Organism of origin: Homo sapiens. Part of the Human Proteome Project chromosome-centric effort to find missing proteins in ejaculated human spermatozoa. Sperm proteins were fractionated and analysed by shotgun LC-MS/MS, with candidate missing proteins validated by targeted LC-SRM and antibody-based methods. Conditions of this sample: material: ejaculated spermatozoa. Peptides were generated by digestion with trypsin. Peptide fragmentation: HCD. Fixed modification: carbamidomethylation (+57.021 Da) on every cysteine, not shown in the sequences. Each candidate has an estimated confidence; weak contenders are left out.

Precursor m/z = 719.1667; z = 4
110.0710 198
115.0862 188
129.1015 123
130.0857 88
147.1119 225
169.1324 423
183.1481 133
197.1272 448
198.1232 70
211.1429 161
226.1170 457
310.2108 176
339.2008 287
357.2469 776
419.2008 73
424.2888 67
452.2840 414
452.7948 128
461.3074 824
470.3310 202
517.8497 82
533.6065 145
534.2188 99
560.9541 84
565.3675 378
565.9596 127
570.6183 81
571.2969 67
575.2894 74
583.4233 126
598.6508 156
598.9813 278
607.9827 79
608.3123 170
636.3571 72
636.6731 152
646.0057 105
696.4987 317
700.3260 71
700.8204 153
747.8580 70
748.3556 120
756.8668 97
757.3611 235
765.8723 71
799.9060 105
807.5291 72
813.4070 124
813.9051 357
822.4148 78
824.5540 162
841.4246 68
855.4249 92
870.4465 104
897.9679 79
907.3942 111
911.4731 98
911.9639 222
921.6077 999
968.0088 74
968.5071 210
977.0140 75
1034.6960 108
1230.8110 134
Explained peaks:
921.61 → y8+
461.31 → y8++
357.25 → y3+
226.12 → int(PQ)
197.13 → int(PV)
169.13 → int(PV-CO)
452.28 → int(LPQL)
565.37 → int(PQLII)
813.91 → b15-NH3++
696.50 → y6+
339.20 → int(LPQ)
757.36 → b14-NH3++
147.11 → y1+
911.96 → b17-NH3++
968.51 → b18-NH3++
470.33 → y4+
110.07 → imm H
310.21 → int(LPV)
824.55 → y7+
211.14 → int(LP)
700.82 → b13-NH3++
1230.81 → y11+
183.15 → int(LP-CO)
452.79 → y8-NH3++
813.41 → b15-H2O++
129.10 → y1-H2O+
907.39 → b8-NH3+
1034.70 → y9+
911.47 → b17-H2O++
756.87 → b14-H2O++
130.09 → y1-NH3+
517.85 → y9++
822.41 → b15++
977.01 → b18++
968.01 → b18-H2O++
419.20 → b4-NH3+
807.53 → y7-NH3+
700.33 → b13-H2O++
765.87 → b14++
198.12 → int(PQ-CO)
Best match: QGIHDMLEHGGNKILPVLPQLIIPIK
P(correct): 0.90
Formula: C132H221N35O34S; Monoisotopic mass: 2872.6361 Da; Precursor error: +0.6 ppm; Explained intensity: 78%; Bonds covered: 9 of 25; From protein: Parkin coregulated gene protein (PACRG, Q96M98); Protein positions: 129-154